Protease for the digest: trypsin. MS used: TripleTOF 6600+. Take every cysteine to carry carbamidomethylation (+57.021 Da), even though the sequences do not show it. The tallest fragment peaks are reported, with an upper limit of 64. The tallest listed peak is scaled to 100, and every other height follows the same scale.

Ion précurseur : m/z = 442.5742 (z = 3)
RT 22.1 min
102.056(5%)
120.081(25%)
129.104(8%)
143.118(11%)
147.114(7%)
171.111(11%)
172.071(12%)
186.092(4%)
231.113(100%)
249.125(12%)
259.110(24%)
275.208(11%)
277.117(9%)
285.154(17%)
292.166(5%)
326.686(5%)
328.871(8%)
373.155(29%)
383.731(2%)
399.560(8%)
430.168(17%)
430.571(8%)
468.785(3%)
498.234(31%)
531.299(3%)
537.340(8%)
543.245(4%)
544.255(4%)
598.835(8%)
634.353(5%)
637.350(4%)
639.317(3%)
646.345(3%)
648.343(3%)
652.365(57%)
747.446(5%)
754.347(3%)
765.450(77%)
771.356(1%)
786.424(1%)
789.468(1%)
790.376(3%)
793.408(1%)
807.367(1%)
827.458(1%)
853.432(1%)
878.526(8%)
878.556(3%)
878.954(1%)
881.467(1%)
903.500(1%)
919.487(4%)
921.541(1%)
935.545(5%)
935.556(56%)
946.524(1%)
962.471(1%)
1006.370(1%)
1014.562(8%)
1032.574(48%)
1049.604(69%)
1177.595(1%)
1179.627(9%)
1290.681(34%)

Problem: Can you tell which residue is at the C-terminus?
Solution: Lysine (K)

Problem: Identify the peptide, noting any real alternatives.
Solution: EFNGLLDVYKK
P(correct): 0.99

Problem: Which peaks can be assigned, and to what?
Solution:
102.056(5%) a1
120.081(25%) imm F
129.104(8%) ?
143.118(11%) GL-CO internal
147.114(7%) y1
171.111(11%) GL internal
172.071(12%) NG internal
186.092(4%) ?
231.113(100%) ?
249.125(12%) a2
259.110(24%) b2-H2O
275.208(11%) y2
277.117(9%) b2
285.154(17%) NGL internal
292.166(5%) YK internal
326.686(5%) y5^2
328.871(8%) ?
373.155(29%) b3-H2O
383.731(2%) ?
399.560(8%) y10^3
430.168(17%) b4-H2O
430.571(8%) ?
468.785(3%) ?
498.234(31%) ?
531.299(3%) ?
537.340(8%) y4
543.245(4%) ?
544.255(4%) ?
598.835(8%) y10^2
634.353(5%) y5-H2O
637.350(4%) ?
639.317(3%) ?
646.345(3%) ?
648.343(3%) ?
652.365(57%) y5
747.446(5%) y6-H2O
754.347(3%) ?
765.450(77%) y6
771.356(1%) b7-H2O
786.424(1%) ?
789.468(1%) ?
790.376(3%) ?
793.408(1%) ?
807.367(1%) ?
827.458(1%) ?
853.432(1%) ?
878.526(8%) y7
878.556(3%) ?
878.954(1%) ?
881.467(1%) ?
903.500(1%) ?
919.487(4%) ?
921.541(1%) ?
935.545(5%) ?
935.556(56%) y8
946.524(1%) ?
962.471(1%) ?
1006.370(1%) ?
1014.562(8%) ?
1032.574(48%) y9-NH3
1049.604(69%) y9
1177.595(1%) ?
1179.627(9%) b10
1290.681(34%) ?